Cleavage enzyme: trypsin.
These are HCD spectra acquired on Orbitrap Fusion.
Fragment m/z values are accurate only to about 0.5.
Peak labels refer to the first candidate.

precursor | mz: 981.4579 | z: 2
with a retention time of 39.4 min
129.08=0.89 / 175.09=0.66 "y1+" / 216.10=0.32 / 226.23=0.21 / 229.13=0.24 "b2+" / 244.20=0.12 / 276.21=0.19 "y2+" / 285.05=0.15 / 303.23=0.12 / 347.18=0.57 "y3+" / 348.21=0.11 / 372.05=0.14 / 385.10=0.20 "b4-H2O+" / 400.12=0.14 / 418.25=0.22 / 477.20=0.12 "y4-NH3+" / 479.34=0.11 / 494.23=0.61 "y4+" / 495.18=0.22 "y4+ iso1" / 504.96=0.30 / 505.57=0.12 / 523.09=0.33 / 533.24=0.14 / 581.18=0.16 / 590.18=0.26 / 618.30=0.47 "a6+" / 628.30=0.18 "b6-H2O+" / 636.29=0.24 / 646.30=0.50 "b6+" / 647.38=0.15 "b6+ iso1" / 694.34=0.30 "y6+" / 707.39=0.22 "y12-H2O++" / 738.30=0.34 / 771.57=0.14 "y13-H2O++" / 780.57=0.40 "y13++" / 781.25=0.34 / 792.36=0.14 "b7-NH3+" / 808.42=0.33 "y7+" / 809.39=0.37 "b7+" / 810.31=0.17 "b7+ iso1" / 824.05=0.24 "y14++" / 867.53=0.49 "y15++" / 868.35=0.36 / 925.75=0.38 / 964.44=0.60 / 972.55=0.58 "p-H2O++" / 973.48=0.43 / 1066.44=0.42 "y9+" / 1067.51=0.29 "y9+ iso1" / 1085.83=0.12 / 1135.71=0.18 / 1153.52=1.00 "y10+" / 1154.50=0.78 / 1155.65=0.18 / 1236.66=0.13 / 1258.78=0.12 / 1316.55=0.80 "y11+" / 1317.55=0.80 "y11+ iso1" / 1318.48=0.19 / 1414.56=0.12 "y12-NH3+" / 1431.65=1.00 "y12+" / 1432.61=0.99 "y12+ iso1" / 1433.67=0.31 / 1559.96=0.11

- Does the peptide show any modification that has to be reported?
  No, none.

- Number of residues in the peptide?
  17 residues.

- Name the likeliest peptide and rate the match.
  1. LDSSKDYSEENSIFATR | 0.99